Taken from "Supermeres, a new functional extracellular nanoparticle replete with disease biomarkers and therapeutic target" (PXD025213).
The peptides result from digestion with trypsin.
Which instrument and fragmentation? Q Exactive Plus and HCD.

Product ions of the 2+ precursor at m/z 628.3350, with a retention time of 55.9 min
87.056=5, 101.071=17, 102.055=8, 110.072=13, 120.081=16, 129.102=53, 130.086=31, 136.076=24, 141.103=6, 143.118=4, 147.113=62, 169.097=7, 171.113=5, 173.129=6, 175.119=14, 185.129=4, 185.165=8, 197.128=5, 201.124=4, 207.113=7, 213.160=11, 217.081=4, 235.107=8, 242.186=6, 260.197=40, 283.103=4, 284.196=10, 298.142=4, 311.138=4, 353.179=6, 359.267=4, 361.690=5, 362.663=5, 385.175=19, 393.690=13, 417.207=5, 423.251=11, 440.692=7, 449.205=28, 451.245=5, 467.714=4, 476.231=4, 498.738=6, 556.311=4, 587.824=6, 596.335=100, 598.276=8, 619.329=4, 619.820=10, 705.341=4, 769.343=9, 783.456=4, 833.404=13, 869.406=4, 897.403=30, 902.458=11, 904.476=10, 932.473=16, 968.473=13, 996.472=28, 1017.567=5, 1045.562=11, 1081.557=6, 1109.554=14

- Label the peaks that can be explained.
  147.113 is y1 +K, 260.197 is y2 +L, 359.267 is y3 +V, 451.245 is b3 +RFF, 598.276 is b4 +M(+15.99), 769.343 is b6 +GN, 385.175 is b6(2+), 897.403 is b7 +Q, 449.205 is b7(2+), 996.472 is b8 +V, 498.738 is b8(2+), 1109.554 is b9 +L, 129.102 is y1-H2O, 130.086 is y1-NH3, 242.186 is y2-H2O, 705.341 is b6-CH4SO, 833.404 is b7-CH4SO, 440.692 is b7-NH3(2+), 932.473 is b8-CH4SO, 1045.562 is b9-CH4SO, 423.251 is a3, 869.406 is a7, 968.473 is a8, 1081.557 is a9, 596.335 is p-CH4SO(2+), 619.329 is p-H2O(2+), 619.820 is p-NH3(2+), 185.165 is internal VL-CO, 213.160 is internal VL, 87.056 is imm N, 101.071 is imm Q, 120.081 is imm F

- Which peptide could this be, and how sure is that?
  RFFM(+15.99)GNQVLK
Reliability: high, 99%

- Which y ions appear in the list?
  y1, y2 and y3.

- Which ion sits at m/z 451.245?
  m/z 451.245 is assigned as b3, that is, the first 3 residues (RFF), charge 1+.

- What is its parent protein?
  X-ray repair cross-complementing protein 5 (XRCC5, P13010), residues 354 to 363.

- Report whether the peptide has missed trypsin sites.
  missed=1; after R1.